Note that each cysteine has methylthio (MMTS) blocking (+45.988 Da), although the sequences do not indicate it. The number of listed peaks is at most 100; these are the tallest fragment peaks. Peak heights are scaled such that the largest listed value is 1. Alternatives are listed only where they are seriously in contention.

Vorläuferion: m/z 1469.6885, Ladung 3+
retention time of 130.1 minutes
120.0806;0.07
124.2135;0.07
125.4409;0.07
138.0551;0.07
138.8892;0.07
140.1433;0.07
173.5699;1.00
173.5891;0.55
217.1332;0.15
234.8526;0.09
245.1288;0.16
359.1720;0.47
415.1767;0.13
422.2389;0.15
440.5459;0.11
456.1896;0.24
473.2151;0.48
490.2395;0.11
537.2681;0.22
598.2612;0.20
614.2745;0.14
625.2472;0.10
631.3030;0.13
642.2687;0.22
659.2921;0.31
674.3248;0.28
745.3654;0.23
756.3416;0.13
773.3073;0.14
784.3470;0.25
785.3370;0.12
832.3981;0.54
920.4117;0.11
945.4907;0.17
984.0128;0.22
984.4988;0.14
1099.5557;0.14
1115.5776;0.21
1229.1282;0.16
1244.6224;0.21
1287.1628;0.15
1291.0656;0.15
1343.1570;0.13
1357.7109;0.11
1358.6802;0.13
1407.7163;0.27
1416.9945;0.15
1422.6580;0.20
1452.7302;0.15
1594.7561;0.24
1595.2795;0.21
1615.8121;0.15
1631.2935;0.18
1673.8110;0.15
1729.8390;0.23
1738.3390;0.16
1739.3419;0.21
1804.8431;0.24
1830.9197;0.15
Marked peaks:
m/z 422.24: y(3) +QFK
m/z 537.27: y(4) +D
m/z 674.32: y(5) +H
m/z 745.37: y(6) +A
m/z 832.40: y(7) +S
m/z 945.49: y(8) +I
m/z 1115.58: y(10) +GL
m/z 1244.62: y(11) +E
m/z 1357.71: y(12) +I
m/z 1615.81: y(14) +EE
m/z 984.01: y(17)^2 +HTI
m/z 1229.13: y(21)^2
m/z 1594.76: y(27)^2
m/z 1673.81: y(29)^2 +SA
m/z 1738.34: y(30)^2 +E
m/z 1729.84: y(30)-NH3^2
m/z 598.26: b(6)-NH3
m/z 784.35: b(7)-NH3
m/z 359.17: internal PFN
m/z 415.18: internal NNW
m/z 473.22: internal PFNN
m/z 659.29: internal PFNNW
m/z 120.08: imm(F)
Hits:
#1 AAPFNNWMESAMEDLQDMFIVHTIEEIEGLISAHDQFK: very likely
Modified residues: none | Formula: C196H292N48O62S3 | Theoretical neutral mass: 4406.0334 Da | Precursor error: +2.3 ppm | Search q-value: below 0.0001 | Species: Mus musculus

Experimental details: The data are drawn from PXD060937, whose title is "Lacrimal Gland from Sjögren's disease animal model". The sample is from Mus musculus. Sample details: material: lacrimal gland; strain: NOR/LtJ (NOD-derived); health: Sjögren's disease model (dry eye); time: 38 weeks of age; extract: urea lysate, S-Trap tryptic digest. Digestion enzyme: trypsin. Spectra were acquired by HCD fragmentation; the instrument was Orbitrap Fusion ETD.